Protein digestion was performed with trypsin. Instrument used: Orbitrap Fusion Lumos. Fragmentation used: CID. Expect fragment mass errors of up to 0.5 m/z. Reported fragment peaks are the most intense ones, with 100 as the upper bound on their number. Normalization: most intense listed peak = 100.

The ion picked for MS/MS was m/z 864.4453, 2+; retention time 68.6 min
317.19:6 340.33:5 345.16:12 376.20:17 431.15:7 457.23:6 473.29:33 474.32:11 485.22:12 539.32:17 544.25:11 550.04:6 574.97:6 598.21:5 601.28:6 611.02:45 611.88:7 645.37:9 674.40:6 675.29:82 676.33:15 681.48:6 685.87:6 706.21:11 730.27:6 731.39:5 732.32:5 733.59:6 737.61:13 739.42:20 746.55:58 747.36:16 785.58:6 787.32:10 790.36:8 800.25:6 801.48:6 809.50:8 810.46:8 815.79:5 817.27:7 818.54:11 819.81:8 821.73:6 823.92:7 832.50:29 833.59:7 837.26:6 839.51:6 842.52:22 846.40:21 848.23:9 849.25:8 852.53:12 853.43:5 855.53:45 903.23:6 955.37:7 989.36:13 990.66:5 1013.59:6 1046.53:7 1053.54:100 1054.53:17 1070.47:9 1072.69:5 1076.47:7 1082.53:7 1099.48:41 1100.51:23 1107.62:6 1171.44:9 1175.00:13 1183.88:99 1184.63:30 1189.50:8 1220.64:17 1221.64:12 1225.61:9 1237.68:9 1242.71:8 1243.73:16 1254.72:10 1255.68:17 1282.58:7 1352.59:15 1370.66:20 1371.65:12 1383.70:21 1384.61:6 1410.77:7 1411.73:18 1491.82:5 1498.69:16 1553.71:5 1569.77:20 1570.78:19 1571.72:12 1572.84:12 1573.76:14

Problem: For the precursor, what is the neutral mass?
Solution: Subtract 1.00728 from the m/z and multiply the result by 2: 1726.876 Da.

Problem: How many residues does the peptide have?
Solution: The peptide is 12 residues long.

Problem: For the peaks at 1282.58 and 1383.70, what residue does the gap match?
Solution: The spacing comes out at 101.12. That corresponds to threonine (T), residue mass 101.05.

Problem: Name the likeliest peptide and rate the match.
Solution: [TMT6plex]-DTGGDGQESLYK[TMT6plex]
Probability: 99%

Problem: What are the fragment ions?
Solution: 317.19: a1; 345.16: b1; 376.20: y1; 485.22: b3-H2O; 539.32: y2; 675.29: b5; 676.33: b5 M+1; 732.32: b6; 739.42: y4; 855.53: parent-H2O(2+); 989.36: b8; 1053.54: y7; 1054.53: y7 M+1; 1076.47: b9; 1171.44: b10-H2O; 1189.50: b10; 1225.61: y9; 1282.58: y10; 1352.59: b11; 1383.70: y11; 1384.61: y11 M+1

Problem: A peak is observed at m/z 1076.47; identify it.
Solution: mz=1076.47; ion=b9; description=the first 9 residues (DTGGDGQES), charge 1+

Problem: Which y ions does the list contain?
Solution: y1, y2, y4, y7, y9, y10 and y11.